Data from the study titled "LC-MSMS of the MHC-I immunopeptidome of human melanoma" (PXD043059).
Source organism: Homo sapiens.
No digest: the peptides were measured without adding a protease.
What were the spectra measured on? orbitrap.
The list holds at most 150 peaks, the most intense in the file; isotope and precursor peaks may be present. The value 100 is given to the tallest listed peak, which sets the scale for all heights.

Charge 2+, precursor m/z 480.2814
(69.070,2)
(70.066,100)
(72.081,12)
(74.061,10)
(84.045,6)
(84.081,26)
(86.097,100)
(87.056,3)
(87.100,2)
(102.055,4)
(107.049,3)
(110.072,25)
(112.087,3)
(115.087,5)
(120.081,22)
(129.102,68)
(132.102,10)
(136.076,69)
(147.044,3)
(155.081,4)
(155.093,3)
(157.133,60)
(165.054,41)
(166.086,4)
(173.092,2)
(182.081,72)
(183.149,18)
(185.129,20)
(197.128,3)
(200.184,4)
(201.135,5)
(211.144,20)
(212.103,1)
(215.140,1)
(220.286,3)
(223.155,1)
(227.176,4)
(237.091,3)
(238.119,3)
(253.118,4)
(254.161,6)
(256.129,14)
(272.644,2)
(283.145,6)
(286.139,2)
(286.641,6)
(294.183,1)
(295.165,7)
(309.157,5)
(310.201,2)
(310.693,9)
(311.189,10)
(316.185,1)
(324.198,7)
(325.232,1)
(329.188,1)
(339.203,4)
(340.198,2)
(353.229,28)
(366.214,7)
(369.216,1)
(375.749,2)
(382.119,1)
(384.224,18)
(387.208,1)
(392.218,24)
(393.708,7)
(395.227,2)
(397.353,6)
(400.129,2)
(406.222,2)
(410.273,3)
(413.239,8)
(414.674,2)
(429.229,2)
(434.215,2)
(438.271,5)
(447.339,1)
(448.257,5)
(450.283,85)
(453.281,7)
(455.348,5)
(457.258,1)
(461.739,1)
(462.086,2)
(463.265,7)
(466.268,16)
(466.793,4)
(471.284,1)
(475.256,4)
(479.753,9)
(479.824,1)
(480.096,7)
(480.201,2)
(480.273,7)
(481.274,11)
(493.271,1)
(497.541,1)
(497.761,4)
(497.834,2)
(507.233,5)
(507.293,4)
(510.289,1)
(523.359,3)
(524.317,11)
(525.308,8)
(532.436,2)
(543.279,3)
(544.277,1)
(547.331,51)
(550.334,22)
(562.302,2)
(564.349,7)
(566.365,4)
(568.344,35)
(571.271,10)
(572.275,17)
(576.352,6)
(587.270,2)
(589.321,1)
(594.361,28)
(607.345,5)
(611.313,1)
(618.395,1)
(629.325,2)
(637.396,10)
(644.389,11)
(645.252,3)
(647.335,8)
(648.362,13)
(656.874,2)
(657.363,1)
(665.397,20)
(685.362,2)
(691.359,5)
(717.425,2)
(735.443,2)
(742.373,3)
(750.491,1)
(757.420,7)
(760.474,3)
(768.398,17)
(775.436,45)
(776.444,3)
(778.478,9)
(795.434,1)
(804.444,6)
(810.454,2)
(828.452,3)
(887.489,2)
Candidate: AIKPGTPLY
How sure: 99%
Modifications: none; Intensity explained: 50%; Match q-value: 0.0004; Measured neutral mass: 958.548 Da; Order taken from the database: A1-I2
Peak identities: 182.081 y1, 295.165 y2, 392.218 y3, 493.271 y4, 647.335 y6, 775.436 y7, 185.129 b2, 410.273 b4, 568.344 b6, 665.397 b7, 778.478 b8, 475.256 y4-H2O, 629.325 y6-H2O, 757.420 y7-H2O, 197.128 b4-NH3 2+, 550.334 b6-H2O, 648.362 b7-NH3, 324.198 b7-H2O 2+, 760.474 b8-H2O, 157.133 a2, 750.491 a8, 155.081 int(PG), 183.149 int(PL-CO), 211.144 int(PL), 238.119 int(PGT-H2O), 256.129 int(PGT), 384.224 int(KPGT), 466.268 int(PGTPL), 70.066 imm P, 74.061 imm T, 84.081 imm K-NH3, 86.097 imm L/I, 136.076 imm Y, 87.100 imm L/I isotope, 776.444 y7 isotope
Probably mixed in: RPVPPPPSL (2+, m/z 480.29): 132.102 y1, 254.161 b2, 316.185 y3, 353.229 b3, 413.239 y4, 450.283 b4, 510.289 y5, 547.331 b5, 607.345 y6, 644.389 b6